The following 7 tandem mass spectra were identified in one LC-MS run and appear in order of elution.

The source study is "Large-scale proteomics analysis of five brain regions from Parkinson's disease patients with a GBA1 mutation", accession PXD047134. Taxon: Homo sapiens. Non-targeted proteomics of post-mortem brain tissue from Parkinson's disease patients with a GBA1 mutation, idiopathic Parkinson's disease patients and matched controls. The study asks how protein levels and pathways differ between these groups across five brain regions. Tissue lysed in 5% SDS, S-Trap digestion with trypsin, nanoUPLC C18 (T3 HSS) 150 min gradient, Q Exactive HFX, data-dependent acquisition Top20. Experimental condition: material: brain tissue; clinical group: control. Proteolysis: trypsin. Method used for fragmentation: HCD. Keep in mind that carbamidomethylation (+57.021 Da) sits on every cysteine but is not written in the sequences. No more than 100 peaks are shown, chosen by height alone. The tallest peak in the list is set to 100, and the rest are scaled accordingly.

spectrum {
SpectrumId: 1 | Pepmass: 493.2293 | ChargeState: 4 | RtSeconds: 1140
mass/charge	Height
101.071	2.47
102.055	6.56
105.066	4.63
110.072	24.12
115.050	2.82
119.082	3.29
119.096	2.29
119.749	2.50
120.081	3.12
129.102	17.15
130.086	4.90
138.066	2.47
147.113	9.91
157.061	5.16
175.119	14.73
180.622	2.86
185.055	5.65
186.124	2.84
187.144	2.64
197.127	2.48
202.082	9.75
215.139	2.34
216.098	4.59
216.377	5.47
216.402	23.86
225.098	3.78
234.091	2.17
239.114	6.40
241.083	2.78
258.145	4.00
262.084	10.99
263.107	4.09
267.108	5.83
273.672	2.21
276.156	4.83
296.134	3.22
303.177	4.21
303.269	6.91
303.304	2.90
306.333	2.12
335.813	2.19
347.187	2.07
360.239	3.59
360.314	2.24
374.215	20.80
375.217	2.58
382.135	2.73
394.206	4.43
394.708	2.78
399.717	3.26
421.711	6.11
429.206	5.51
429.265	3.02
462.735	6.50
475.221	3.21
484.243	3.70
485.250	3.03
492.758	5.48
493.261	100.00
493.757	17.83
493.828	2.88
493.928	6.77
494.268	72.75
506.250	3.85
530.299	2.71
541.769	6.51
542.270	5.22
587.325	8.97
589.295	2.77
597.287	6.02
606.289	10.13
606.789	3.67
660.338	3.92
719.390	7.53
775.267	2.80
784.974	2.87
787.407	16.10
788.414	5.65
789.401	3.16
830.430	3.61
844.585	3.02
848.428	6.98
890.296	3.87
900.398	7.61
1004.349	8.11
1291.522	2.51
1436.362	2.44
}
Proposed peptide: SNSQENVEASHPSQDGKR (90%)
Precursor mass error: -0.2 ppm | Observed mass: 1968.888 Da
Peaks accounted for: y1+ at 175.119, y3+ at 360.239, y3++ at 180.622, y7+ at 787.407, y7++ at 394.206, y8++ at 462.735, y9++ at 506.250, y10++ at 541.769, y11++ at 606.289, b2+ at 202.082, y11-H2O++ at 597.287, b2-NH3+ at 185.055, int. ASH at 296.134, int. QDGK at 429.206, Imm-Q at 101.071, Imm-E at 102.055, Imm-H at 110.072, y7++ iso1 at 394.708, y10++ iso1 at 542.270, y11++ iso1 at 606.789, y7+ iso1 at 788.414

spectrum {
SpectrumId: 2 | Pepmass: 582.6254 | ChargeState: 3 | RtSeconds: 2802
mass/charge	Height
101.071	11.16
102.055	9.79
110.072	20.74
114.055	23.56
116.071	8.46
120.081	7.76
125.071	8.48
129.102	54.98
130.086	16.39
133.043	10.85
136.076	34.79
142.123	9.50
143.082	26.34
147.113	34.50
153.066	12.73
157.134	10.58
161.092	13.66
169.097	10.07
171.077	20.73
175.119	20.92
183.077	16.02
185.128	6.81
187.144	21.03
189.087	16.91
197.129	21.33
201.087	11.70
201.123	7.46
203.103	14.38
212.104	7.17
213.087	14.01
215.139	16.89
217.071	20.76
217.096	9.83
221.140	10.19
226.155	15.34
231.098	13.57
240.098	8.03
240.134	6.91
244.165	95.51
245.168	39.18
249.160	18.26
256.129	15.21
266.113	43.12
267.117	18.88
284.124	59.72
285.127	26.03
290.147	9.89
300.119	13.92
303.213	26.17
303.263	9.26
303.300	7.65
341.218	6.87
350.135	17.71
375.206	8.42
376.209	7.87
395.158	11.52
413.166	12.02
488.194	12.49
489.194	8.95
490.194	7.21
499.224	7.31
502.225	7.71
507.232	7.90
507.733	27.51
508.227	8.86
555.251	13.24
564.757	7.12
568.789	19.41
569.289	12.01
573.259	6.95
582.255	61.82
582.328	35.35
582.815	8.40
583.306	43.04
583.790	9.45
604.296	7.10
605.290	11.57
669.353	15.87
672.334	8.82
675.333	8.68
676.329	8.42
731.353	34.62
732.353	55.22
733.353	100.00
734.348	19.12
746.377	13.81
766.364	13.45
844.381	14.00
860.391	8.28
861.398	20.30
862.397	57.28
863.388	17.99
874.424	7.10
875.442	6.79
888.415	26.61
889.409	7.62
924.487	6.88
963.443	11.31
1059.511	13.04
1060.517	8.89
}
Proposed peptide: LTACLQGQQGAEADKR (90%)
Precursor mass error: +1.0 ppm | Observed mass: 1744.854 Da
Peaks accounted for: y1+ at 175.119, y2+ at 303.213, y7+ at 746.377, y8+ at 874.424, y10+ at 1059.511, y14++ at 766.364, b2+ at 215.139, y6-NH3+ at 672.334, b2-H2O+ at 197.129, a2+ at 187.144, Imm-Q at 101.071, Imm-E at 102.055, Imm-C(cam) at 133.043, y10+ iso1 at 1060.517

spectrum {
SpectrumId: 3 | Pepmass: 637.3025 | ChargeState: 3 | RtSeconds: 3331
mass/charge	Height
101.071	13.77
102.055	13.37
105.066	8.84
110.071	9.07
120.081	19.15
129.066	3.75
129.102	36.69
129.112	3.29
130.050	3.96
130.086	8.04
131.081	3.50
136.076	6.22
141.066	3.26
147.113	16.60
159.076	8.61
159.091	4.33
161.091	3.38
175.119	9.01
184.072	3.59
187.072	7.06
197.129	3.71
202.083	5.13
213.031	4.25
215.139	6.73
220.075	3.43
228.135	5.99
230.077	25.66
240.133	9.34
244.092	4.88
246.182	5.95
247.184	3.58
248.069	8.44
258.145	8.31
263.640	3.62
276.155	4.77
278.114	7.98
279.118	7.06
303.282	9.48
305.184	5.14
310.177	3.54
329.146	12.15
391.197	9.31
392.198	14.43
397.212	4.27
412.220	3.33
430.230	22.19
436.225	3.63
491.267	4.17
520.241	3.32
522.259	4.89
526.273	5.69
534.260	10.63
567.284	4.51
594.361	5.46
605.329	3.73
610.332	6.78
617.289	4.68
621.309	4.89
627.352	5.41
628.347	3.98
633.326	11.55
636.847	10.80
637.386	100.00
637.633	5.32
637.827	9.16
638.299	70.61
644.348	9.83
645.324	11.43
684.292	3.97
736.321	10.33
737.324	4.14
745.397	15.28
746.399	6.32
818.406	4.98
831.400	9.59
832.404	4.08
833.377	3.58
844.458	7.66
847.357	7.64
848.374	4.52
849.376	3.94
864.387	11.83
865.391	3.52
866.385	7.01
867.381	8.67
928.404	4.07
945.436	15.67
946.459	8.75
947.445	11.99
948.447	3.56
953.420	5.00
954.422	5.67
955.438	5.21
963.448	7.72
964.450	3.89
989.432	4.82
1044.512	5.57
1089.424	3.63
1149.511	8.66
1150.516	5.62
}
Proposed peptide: KEEFVQGEVQDSHSYK (99%)
Precursor mass error: +0.2 ppm | Observed mass: 1908.886 Da
Peaks accounted for: y1+ at 147.113, y2+ at 310.177, y3+ at 397.212, y5+ at 621.309, y6+ at 736.321, y7+ at 864.387, y8+ at 963.448, y10+ at 1149.511, b2+ at 258.145, b4+ at 534.260, b5+ at 633.326, b7+ at 818.406, b8+ at 947.445, y1-H2O+ at 129.102, y1-NH3+ at 130.086, y7-NH3+ at 847.357, y8-H2O+ at 945.436, b2-H2O+ at 240.133, a5+ at 605.329, Imm-Q at 101.071, Imm-E at 102.055, Imm-H at 110.071, Imm-F at 120.081, Imm-Y at 136.076, y6+ iso1 at 737.324, y7+ iso1 at 865.391, b8+ iso1 at 948.447, y8+ iso1 at 964.450, y10+ iso1 at 1150.516
Looks chimeric with: NDVNWSQPGEK/2 at m/z 637.30, with b2+ at 230.077, y2+ at 276.155, b3+ at 329.146, y4+ at 430.230, y6+ at 645.324, y7+ at 831.400, y9+ at 1044.512

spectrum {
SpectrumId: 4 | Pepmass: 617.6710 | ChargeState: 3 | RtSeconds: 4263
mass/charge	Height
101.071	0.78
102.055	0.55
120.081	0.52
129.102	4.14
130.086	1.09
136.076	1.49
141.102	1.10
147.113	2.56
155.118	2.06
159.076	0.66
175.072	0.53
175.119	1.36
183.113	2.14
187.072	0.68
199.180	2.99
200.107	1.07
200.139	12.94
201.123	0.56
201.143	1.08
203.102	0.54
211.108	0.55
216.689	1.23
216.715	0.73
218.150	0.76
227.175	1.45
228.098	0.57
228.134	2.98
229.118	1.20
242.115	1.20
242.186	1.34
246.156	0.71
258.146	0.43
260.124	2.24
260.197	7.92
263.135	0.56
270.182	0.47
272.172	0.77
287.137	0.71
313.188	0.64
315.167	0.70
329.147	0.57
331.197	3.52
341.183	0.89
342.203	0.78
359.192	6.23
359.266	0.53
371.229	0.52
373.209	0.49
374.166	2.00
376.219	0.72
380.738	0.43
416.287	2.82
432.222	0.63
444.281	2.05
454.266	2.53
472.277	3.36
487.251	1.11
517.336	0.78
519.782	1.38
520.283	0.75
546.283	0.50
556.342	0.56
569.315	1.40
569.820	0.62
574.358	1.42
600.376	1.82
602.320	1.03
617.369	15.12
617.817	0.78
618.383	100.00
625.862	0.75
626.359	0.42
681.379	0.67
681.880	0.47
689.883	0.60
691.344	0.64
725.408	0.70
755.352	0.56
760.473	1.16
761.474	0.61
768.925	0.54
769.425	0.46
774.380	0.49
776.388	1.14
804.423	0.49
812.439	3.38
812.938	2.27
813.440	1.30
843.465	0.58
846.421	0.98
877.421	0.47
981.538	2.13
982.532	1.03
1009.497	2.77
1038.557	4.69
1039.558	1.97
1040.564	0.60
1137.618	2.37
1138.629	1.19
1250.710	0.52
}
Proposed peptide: NISSAQIVGPGPKPEASAK (99%)
Precursor mass error: +0.8 ppm | Observed mass: 1849.991 Da
Peaks accounted for: y1+ at 147.113, y2+ at 218.150, y4+ at 376.219, y6+ at 602.320, y10+ at 981.538, y11+ at 1038.557, y11++ at 519.782, y12+ at 1137.618, y12++ at 569.315, y13+ at 1250.710, y13++ at 625.862, y14++ at 689.883, y15++ at 725.408, y16++ at 768.925, y17++ at 812.439, b2+ at 228.134, b3+ at 315.167, y1-H2O+ at 129.102, y1-NH3+ at 130.086, y2-NH3+ at 201.123, y4-NH3+ at 359.192, y5-H2O+ at 487.251, y14-NH3++ at 681.379, b2-NH3+ at 211.108, a2+ at 200.139, int. IVG at 270.182, int. SAQ at 287.137, int. AQI at 313.188, int. SSAQ at 374.166, Imm-Q at 101.071, Imm-E at 102.055, a2+ iso1 at 201.143, y11++ iso1 at 520.283, y12++ iso1 at 569.820, y13++ iso1 at 626.359, y14-NH3++ iso1 at 681.880, y16++ iso1 at 769.425, y17++ iso1 at 812.938, y17++ iso2 at 813.440, y11+ iso1 at 1039.558, y11+ iso2 at 1040.564, y12+ iso1 at 1138.629

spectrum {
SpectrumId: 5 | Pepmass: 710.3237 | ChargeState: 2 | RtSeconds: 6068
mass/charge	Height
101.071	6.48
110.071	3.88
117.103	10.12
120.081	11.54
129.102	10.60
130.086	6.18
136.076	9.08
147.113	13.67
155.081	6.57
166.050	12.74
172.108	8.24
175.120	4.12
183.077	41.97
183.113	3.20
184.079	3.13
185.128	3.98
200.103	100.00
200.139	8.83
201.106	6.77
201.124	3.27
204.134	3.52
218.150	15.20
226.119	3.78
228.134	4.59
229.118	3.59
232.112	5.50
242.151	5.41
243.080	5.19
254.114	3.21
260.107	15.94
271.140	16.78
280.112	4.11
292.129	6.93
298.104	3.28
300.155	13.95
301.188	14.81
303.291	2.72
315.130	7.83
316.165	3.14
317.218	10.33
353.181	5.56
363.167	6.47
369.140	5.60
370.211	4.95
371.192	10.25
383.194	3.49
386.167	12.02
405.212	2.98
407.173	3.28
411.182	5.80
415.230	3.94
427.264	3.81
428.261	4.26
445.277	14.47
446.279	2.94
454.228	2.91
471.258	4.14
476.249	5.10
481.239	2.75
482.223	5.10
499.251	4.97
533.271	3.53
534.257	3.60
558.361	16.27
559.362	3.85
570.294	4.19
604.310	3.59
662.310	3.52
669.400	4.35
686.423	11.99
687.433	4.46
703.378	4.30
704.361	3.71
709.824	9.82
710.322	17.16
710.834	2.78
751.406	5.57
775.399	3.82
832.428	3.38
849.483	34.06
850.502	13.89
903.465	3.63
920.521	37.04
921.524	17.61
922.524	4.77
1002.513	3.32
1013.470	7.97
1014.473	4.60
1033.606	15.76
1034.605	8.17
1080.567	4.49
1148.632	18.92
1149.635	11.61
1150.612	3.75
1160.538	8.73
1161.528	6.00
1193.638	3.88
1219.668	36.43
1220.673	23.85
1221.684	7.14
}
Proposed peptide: VCFYSNSFNPGK (90%)
Precursor mass error: +2.8 ppm | Observed mass: 1418.633 Da
Peaks accounted for: y1+ at 147.113, y2+ at 204.134, y3+ at 301.188, y4+ at 415.230, y9+ at 1013.470, y10+ at 1160.538, b2+ at 260.107, b3+ at 407.173, y1-H2O+ at 129.102, y1-NH3+ at 130.086, y6-H2O++ at 316.165, a2+ at 232.112, prec++ at 710.322, Imm-F at 120.081, Imm-Y at 136.076, y9+ iso1 at 1014.473
Looks chimeric with: AQADLAYQLQVAK/2 at m/z 709.89, with b2+ at 200.103, y2+ at 218.150, b3+ at 271.140, y3+ at 317.218, b4+ at 386.167, y4+ at 445.277, b5+ at 499.251, y5+ at 558.361, y6+ at 686.423, y7+ at 849.483, y8+ at 920.521, y9+ at 1033.606, y10+ at 1148.632, y11+ at 1219.668

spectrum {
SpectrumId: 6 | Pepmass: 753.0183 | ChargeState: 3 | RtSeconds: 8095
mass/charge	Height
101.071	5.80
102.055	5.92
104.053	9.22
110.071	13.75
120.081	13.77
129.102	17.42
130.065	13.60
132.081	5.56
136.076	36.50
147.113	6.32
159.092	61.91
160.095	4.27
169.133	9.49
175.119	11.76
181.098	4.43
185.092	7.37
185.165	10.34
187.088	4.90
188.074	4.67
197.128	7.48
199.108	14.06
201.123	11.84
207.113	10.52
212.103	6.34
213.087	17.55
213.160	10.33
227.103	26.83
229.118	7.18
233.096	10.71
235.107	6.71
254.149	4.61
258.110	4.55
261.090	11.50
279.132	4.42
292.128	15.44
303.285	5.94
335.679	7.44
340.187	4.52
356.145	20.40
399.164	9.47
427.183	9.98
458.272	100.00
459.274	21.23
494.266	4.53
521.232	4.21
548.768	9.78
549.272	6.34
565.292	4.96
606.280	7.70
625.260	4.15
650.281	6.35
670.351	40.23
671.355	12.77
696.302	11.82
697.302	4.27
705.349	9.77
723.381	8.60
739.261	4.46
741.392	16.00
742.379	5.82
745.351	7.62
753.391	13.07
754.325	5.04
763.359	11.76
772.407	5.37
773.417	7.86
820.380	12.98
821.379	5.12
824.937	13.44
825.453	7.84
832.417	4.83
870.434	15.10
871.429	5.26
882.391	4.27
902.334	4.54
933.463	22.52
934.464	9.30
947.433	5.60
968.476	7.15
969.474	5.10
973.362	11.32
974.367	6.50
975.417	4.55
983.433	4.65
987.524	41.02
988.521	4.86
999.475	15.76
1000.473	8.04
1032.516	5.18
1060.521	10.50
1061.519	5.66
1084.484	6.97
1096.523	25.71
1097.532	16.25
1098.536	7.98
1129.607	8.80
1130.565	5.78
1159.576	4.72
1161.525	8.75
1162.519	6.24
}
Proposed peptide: ATGYQELPDWPEEAPDPSVR (99%)
Precursor mass error: -0.2 ppm | Observed mass: 2256.033 Da
Peaks accounted for: y1+ at 175.119, y4+ at 458.272, y6+ at 670.351, y6++ at 335.679, y7+ at 741.392, y8+ at 870.434, y9+ at 999.475, y10+ at 1096.523, y10++ at 548.768, b5+ at 521.232, b6+ at 650.281, b7+ at 763.359, b10+ at 1161.525, y7-H2O+ at 723.381, y19-H2O++ at 1084.484, b3-H2O+ at 212.103, b7-H2O+ at 745.351, int. ELP at 340.187, int. PEE at 356.145, int. PDW at 399.164, int. PEEA at 427.183, int. PDWPE at 625.260, Imm-Q at 101.071, Imm-E at 102.055, Imm-Y at 136.076, Imm-W at 159.092, Imm-W iso1 at 160.095, y4+ iso1 at 459.274, y10++ iso1 at 549.272, y6+ iso1 at 671.355, y8+ iso1 at 871.429, y9+ iso1 at 1000.473, y10+ iso1 at 1097.532, y10+ iso2 at 1098.536, b10+ iso1 at 1162.519

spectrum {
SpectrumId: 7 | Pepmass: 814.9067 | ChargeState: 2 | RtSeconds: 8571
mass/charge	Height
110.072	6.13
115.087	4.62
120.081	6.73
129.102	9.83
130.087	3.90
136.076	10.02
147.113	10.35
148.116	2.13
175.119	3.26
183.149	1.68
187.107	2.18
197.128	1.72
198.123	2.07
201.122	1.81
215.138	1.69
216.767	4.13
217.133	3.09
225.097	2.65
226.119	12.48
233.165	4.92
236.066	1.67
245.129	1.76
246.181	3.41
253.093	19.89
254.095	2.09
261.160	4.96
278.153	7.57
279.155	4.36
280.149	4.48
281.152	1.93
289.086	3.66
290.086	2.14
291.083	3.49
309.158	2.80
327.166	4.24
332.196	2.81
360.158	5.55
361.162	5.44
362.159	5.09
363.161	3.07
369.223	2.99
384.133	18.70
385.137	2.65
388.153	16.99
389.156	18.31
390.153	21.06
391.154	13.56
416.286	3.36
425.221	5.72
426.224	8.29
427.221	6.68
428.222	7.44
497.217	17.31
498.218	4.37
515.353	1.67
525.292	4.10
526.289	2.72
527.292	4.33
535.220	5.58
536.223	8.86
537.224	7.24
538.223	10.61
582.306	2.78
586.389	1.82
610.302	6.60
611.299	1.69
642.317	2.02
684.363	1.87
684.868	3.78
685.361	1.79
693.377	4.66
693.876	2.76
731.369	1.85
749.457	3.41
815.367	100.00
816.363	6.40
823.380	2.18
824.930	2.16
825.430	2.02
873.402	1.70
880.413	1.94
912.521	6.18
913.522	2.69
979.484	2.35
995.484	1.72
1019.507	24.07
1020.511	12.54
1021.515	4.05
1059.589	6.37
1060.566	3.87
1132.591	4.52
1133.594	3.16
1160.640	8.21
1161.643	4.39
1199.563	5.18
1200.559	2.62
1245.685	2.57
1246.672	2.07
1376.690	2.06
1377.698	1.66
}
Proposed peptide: DHMLIPVSMSELEK (99%)
Precursor mass error: +2.4 ppm | Observed mass: 1627.799 Da
Peaks accounted for: y1+ at 147.113, y7+ at 823.380, y9+ at 1019.507, y10+ at 1132.591, y11+ at 1245.685, b2+ at 253.093, b3+ at 384.133, b4+ at 497.217, b5+ at 610.302, y1-H2O+ at 129.102, y1-NH3+ at 130.087, a2+ at 225.097, a5+ at 582.306, Imm-H at 110.072, y1+ iso1 at 148.116, b2+ iso1 at 254.095, b3+ iso1 at 385.137, b4+ iso1 at 498.218, b5+ iso1 at 611.299, y9+ iso1 at 1020.511, y9+ iso2 at 1021.515, y10+ iso1 at 1133.594
Looks chimeric with: EDPQTFYYAVAVVK/2 at m/z 815.41, with y2+ at 246.181, y4+ at 416.286, y5+ at 515.353, y6+ at 586.389, y7+ at 749.457, y8+ at 912.521, y9+ at 1059.589, y10+ at 1160.640